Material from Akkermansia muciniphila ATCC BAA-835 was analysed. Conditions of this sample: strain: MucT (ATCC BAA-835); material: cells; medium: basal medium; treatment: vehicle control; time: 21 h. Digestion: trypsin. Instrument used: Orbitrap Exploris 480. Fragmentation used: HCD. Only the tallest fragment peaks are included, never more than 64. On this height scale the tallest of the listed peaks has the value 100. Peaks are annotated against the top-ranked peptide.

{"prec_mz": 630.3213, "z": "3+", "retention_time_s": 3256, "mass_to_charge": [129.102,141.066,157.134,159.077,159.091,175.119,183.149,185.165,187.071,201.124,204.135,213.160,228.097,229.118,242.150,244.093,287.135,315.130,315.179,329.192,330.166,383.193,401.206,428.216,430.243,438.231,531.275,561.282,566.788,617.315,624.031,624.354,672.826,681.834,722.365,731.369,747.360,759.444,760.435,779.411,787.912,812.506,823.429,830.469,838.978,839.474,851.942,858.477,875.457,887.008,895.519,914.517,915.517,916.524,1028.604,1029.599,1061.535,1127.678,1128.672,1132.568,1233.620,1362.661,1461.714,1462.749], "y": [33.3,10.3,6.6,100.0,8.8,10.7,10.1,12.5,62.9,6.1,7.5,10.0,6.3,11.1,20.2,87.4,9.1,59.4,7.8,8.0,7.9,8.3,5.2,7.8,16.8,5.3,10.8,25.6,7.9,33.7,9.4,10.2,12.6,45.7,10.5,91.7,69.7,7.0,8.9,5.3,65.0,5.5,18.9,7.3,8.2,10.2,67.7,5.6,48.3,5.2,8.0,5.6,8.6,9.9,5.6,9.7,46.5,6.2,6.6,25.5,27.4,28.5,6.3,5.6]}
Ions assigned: 175.119 y1 +R; 329.192 y3 +GP; 430.243 y4 +T; 561.282 y5 +M; 747.360 y6 +W; 875.457 y7 +K; 438.231 y7^2; 1061.535 y8 +W; 531.275 y8^2; 1132.568 y9 +A; 566.788 y9^2; 1233.620 y10 +T; 617.315 y10^2; 1362.661 y11 +E; 681.834 y11^2; 731.369 y12^2 +V; 787.912 y13^2 +I; 823.429 y14^2 +A; 851.942 y15^2 +G; 187.071 b2 +DA; 244.093 b3 +G; 315.130 b4 +A; 428.216 b5 +I; 672.826 y11-H2O^2; 722.365 y12-H2O^2; 159.077 a2; 287.135 a4; 185.165 int(IV-CO); 201.124 int(VE-CO); 213.160 int(IV); 229.118 int(VE); 242.150 int(GAI); 315.179 int(WK); 330.166 int(VET); 401.206 int(VETA); 159.091 W immonium
Best hit: DAGAIVETAWKWMTGPR
Assignment confidence: 0.99
Competing matches: none close
Formula: C85H129N23O24S
Calculated monoisotopic mass: 1887.9302 Da
Mass error: +6.3 ppm
Intensity explained: 82%
Protein: UDP-glucose 4-epimerase (Amuc_1125, B2UR66)
Location: 309-325